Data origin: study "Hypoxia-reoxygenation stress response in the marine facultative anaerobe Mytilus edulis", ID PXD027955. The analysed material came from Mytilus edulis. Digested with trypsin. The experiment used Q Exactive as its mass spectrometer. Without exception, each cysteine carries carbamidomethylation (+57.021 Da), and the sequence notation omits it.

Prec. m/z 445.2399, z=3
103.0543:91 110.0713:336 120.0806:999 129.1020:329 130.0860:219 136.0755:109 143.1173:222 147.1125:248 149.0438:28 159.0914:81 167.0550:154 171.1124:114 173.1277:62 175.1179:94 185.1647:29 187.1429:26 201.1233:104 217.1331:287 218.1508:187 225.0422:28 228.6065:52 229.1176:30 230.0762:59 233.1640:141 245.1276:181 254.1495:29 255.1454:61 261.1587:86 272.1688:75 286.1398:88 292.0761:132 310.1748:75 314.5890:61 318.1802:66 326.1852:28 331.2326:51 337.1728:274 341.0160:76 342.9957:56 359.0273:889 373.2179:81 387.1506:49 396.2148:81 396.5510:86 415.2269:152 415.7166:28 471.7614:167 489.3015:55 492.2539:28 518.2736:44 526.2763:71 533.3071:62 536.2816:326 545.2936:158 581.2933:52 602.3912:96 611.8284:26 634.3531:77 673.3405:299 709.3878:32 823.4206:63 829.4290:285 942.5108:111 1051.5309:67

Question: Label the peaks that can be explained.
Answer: [(175.1179, "y1 +R"), (272.1688, "y2 +P"), (373.2179, "y3 +T"), (536.2816, "y4 +Y"), (673.3405, "y5 +H"), (337.1728, "y5 2+"), (829.4290, "y7 +GV"), (942.5108, "y8 +L"), (471.7614, "y8 2+"), (545.2936, "y9 2+ +F"), (396.2148, "y10 3+ +P"), (245.1276, "b2 +FP"), (255.1454, "y2-NH3"), (518.2736, "y4-H2O"), (217.1331, "a2"), (143.1173, "internal LG-CO"), (171.1124, "internal LG"), (233.1640, "internal FL-CO"), (261.1587, "internal FL"), (318.1802, "internal FLG"), (110.0713, "H immonium"), (120.0806, "F immonium"), (136.0755, "Y immonium"), (396.5510, "y10 3+ iso1")]

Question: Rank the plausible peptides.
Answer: FPFLGVHYTPR (high, 99%)